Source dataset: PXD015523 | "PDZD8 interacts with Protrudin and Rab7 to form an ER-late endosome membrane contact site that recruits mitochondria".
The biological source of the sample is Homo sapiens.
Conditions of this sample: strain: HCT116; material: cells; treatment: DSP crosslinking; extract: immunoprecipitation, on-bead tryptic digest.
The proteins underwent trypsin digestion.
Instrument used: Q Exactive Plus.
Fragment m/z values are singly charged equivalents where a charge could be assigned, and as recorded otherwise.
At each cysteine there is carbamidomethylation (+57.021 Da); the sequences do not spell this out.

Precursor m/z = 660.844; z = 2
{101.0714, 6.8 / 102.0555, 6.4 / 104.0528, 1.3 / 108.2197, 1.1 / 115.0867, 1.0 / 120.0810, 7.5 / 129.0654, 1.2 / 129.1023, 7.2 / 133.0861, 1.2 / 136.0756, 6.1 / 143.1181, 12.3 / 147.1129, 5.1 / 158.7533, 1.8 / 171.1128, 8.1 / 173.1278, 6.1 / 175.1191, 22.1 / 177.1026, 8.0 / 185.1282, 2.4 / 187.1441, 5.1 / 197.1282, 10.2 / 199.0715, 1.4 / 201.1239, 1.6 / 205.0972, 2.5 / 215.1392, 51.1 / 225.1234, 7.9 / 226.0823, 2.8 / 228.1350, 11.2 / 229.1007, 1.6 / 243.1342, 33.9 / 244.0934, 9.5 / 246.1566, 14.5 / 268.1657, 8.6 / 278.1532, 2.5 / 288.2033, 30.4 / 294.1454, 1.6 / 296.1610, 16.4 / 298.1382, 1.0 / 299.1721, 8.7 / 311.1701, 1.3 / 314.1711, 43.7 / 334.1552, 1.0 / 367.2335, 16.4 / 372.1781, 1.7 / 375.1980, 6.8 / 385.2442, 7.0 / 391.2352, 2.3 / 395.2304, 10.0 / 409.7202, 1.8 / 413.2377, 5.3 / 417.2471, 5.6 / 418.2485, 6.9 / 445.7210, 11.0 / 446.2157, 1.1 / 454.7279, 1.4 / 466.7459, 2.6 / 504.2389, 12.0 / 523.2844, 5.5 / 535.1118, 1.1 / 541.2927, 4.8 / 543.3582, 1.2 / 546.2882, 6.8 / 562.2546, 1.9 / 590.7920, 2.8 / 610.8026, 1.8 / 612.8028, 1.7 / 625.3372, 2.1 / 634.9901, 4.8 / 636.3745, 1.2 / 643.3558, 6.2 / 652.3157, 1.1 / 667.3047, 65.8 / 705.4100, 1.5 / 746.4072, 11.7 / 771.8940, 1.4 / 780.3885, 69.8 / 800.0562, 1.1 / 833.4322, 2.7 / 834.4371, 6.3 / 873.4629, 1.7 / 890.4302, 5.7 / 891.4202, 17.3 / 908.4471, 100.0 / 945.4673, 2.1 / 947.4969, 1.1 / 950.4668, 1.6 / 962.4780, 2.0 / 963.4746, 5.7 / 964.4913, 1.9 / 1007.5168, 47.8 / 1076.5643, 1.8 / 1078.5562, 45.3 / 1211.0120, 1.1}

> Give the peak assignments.
175.1191,y1 +R
246.1566,y2 +A
375.1980,y3 +E
504.2389,y4 +E
667.3047,y5 +Y
334.1552,y5^2+
780.3885,y6 +I
908.4471,y7 +Q
454.7279,y7^2+
1007.5168,y8 +V
1078.5562,y9 +A
243.1342,b2 +EL
314.1711,b3 +A
413.2377,b4 +V
541.2927,b5 +Q
890.4302,y7-H2O
891.4202,y7-NH3
445.7210,y7-H2O^2+
446.2157,y7-NH3^2+
225.1234,b2-H2O
296.1610,b3-H2O
395.2304,b4-H2O
523.2844,b5-H2O
636.3745,b6-H2O
102.0555,a1
215.1392,a2
385.2442,a4
143.1181,int. AV-CO
171.1128,int. AV
185.1282,int. LA
228.1350,int. VQ
299.1721,int. AVQ
101.0714,Imm-Q
136.0756,Imm-Y

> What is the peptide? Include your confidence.
  ELAVQIYEEAR	0.99

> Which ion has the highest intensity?
mz=908.4471; ion=y7; description=the last 7 residues (QIYEEAR), charge 1+

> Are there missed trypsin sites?
None present.

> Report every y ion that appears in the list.
y1, y2, y3, y4, y5, y6, y7, y8 and y9.